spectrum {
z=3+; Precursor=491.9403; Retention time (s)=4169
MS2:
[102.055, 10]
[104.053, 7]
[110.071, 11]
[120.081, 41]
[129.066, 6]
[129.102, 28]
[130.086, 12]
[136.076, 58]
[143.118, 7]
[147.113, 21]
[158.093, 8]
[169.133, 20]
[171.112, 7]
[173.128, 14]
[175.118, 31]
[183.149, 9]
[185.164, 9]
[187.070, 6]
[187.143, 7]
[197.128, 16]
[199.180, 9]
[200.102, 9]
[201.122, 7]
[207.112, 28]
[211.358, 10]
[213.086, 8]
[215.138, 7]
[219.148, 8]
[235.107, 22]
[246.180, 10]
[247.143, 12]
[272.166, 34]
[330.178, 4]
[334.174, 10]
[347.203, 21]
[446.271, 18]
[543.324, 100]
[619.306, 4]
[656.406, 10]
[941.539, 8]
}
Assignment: AYVAQGEVLPVATR (very high, 99%)
Modified residues: none
Molecular formula: C66H108N18O20
Cleavages seen: 8 of 13
Precursor neutral mass: 1472.799 Da
Order taken from the database: A1-Y2, A4-Q5, G6-V8, A12-T13
Identified fragments:
543.324  y5
136.076  imm. Y
272.166  y5++
175.118  y1
207.112  a2
235.107  b2
347.203  y3
169.133  PV-CO internal
446.271  y4
197.128  PV internal
334.174  b3
102.055  imm. E
656.406  y6
200.102  AQ internal
158.093  y1-NH3
941.539  y9
143.118  VA-CO internal
171.112  VA internal
187.070  GE internal
330.178  y3-NH3

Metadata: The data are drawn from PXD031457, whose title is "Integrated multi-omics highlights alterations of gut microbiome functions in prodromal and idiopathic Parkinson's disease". Experimental condition: organism: human gut metagenome; material: feces. Digest: trypsin. Acquired on Q Exactive HF.